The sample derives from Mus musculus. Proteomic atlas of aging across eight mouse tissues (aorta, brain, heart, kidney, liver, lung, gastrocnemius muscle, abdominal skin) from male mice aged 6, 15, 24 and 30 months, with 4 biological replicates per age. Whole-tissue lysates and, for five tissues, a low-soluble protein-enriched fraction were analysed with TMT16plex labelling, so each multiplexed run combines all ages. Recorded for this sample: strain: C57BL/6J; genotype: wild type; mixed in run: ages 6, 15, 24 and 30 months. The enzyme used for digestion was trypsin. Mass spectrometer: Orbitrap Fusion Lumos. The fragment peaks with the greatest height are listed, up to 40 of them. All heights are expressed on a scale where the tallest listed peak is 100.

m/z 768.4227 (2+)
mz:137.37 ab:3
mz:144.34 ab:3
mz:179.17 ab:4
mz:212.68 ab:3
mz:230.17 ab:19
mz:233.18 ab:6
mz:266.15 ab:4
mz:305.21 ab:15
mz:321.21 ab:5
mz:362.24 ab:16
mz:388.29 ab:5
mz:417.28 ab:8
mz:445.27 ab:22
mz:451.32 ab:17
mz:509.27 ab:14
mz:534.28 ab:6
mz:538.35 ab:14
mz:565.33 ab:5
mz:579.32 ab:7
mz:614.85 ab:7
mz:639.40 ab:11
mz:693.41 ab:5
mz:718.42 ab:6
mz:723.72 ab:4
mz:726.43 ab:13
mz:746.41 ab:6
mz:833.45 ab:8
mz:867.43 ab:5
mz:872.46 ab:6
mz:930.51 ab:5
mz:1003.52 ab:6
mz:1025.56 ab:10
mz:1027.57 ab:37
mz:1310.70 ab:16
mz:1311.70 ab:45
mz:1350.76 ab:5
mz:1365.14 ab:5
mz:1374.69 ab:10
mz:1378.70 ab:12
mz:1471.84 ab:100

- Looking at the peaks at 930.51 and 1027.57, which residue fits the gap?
  Taking the difference yields 97.06, in agreement with proline (P), residue mass 97.05.

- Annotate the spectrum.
  305.21 [intact tag], 362.24 [b1], 445.27 [b2-CH4SO], 451.32 [y1], 509.27 [b2], 538.35 [y2], 639.40 [y3], 726.43 [y4], 746.41 [b5-CH4SO], 833.45 [b6-CH4SO], 930.51 [y6], 1027.57 [y7]

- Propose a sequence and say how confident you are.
  1. [+304.2071]-GM[+15.9949]PGFSTSK[+304.2071]: firm, 99%

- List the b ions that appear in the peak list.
  b1 and b2.

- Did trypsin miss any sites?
  No missed sites.

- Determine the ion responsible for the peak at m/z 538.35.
  The peak at m/z 538.35 is the ion y2, which here means the last 2 residues (SK), charge 1+.